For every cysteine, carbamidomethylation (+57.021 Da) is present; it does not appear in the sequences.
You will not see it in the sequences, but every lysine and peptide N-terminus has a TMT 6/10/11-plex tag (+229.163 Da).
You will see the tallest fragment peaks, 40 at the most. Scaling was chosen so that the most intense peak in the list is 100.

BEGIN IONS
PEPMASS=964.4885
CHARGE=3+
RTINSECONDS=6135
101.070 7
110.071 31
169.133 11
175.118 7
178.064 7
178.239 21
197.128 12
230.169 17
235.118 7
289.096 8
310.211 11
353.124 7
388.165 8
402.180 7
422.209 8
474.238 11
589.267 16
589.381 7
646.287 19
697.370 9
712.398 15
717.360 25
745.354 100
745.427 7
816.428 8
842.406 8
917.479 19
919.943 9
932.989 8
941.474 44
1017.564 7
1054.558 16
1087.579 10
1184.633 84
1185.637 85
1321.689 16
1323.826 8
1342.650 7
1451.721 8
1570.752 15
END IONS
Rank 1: EDDGVPVICQVEHPAVTGNLQTQR (0.99)
Elemental formula: C119[13C]4H200N35[15N]O42S
Theoretical neutral mass: 2890.4446 Da
Precursor error: -0.3 ppm
Intensity explained: 85%
Bonds covered: 14 of 23
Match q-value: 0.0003
From protein: Cell adhesion molecule 1 (CADM1, A0ABI7Y755)
Location: 216-239
Species: Felis catus
Residues whose order the peaks leave open: E1-D2, C9-Q10, V11-E12, A15-V16, G18-Q23
Annotated peaks: imm Q at 101.07; imm H at 110.07; int VP-CO at 169.13; y1 at 175.12; int VP at 197.13; cleaved tag at 230.17; int HP at 235.12; int CQ at 289.10; int PVI at 310.21; int CQV at 388.17; int ICQ at 402.18; b2 at 474.24; b3 at 589.27; b4 at 646.29; int PVICQV at 697.37; y13-NH3²⁺ at 717.36; b5 at 745.35; y7 at 816.43; b6 at 842.41; y8 at 917.48; b7 at 941.47; b8 at 1054.56; y10 at 1087.58; y11 at 1184.63; y11 isotope at 1185.64; y12 at 1321.69; b10 at 1342.65; b12 at 1570.75

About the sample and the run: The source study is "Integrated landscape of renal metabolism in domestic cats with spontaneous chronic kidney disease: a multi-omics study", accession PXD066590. The biological material was derived from Felis catus. Recorded for this sample: material: kidney cortex. Proteins were subjected to digestion with trypsin. Data acquired on Orbitrap Fusion Lumos.